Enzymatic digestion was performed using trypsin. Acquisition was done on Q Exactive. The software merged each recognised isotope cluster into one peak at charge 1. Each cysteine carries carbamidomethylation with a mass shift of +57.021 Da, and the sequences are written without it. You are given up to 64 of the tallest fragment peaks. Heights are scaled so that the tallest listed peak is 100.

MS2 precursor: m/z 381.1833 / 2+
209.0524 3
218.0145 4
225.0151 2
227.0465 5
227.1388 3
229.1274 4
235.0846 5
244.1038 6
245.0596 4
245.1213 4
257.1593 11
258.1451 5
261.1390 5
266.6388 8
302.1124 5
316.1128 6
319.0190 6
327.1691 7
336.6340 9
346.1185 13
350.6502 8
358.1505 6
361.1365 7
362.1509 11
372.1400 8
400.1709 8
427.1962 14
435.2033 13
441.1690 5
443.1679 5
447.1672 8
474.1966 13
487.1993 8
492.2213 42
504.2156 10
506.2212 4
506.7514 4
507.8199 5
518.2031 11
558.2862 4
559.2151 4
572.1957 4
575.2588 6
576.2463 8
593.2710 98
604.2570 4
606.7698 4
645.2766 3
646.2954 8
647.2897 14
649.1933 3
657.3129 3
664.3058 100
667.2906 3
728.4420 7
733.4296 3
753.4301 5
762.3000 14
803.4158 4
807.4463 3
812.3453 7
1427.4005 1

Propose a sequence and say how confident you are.
PATGCQK, probability 99%

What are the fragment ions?
y2-H2O (257.1593); y2-NH3 (258.1451); b4 (327.1691); int GCQ (346.1185); y3 (435.2033); int TGCQ (447.1672); b5 (487.1993); y4 (492.2213); y5-H2O (575.2588); y5-NH3 (576.2463); y5 (593.2710); y6-H2O (646.2954); y6-NH3 (647.2897); y6 (664.3058)

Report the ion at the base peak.
m/z 664.3058 is assigned as y6, that is, the last 6 residues (ATGCQK), charge 1+.

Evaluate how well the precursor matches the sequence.
From the calculated m/z, 381.1842, an error of -2.3 ppm follows.